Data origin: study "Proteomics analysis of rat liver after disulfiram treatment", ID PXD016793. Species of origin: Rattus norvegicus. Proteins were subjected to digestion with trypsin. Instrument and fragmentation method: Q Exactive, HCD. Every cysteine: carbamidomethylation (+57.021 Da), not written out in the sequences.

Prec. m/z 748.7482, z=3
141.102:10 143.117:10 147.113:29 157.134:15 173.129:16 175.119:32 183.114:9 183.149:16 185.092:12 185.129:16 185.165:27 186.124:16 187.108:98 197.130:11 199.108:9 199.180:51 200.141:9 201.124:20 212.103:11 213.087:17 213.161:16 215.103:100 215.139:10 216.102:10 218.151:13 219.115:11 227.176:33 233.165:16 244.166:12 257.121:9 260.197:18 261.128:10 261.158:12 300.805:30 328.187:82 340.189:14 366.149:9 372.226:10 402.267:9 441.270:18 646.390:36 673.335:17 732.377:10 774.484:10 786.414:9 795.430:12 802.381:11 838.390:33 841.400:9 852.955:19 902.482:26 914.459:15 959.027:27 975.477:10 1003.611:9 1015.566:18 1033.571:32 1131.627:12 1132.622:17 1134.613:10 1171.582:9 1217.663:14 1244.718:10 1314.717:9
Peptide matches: {"DVIIVDCGKIEVEKPFAIAK": "confident"}
Chemical formula: C102H170N24O30S; Matched intensity: 58%; Source protein: Peptidyl-prolyl cis-trans isomerase B (Ppib, P24368)
Fragment matches:
147.113 → y1
157.134 → internal AI-CO
185.129 → internal AI
185.165 → internal VI-CO
186.124 → internal GK
187.108 → a2
199.180 → internal II-CO
201.124 → y2-NH3
213.161 → internal VI
215.103 → b2
218.151 → y2
227.176 → internal II
328.187 → b3
402.267 → y4
441.270 → b4
646.390 → y6
774.484 → y7
795.430 → y14++
852.955 → y15++
902.482 → y16++
959.027 → y17++
1015.566 → y18++
1131.627 → y10
1132.622 → y10 isotope
1244.718 → y11